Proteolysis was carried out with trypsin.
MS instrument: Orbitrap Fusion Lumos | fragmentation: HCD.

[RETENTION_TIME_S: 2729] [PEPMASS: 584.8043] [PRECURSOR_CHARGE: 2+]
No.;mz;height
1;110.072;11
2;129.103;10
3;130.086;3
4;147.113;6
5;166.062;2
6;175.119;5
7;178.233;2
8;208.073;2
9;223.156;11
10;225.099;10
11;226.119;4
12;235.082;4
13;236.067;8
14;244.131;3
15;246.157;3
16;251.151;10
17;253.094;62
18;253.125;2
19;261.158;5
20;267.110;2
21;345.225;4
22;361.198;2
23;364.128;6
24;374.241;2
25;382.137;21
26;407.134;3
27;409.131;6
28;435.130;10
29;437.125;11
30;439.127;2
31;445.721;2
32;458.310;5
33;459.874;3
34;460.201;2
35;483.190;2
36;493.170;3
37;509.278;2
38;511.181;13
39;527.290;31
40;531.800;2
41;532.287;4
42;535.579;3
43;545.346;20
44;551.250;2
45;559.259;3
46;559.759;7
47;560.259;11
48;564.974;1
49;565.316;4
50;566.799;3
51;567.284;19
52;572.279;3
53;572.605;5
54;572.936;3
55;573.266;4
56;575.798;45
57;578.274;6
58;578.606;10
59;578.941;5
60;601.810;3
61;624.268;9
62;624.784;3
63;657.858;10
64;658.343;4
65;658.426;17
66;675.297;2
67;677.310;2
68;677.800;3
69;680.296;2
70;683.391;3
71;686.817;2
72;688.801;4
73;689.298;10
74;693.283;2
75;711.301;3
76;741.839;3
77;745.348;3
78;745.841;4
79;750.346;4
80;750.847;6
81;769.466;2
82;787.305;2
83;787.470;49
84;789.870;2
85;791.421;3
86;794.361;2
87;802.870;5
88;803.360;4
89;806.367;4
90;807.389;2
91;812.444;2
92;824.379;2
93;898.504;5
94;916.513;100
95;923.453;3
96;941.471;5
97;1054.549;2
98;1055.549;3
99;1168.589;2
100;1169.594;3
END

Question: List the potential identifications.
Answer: DHEELSLVAR
Conf.: 99%

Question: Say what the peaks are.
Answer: {"immonium H": 110.072, "y1": 175.119, "a2": 225.099, "b2-H2O": 235.082, "y2": 246.157, "b2": 253.094, "internal HE": 267.110, "y3": 345.225, "b3-H2O": 364.128, "b3": 382.137, "y4": 458.310, "b4-H2O": 493.170, "b4": 511.181, "y9 2+": 527.290, "y5": 545.346, "p-H2O 2+": 575.798, "b5": 624.268, "y6": 658.426, "b6-H2O": 693.283, "b6": 711.301, "y7-H2O": 769.466, "y7": 787.470, "b7-H2O": 806.367, "b7": 824.379, "y8-H2O": 898.504, "y8": 916.513, "b8": 923.453}

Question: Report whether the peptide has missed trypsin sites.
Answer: No missed cleavages.

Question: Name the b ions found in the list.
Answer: b2, b3, b4, b5, b6, b7 and b8.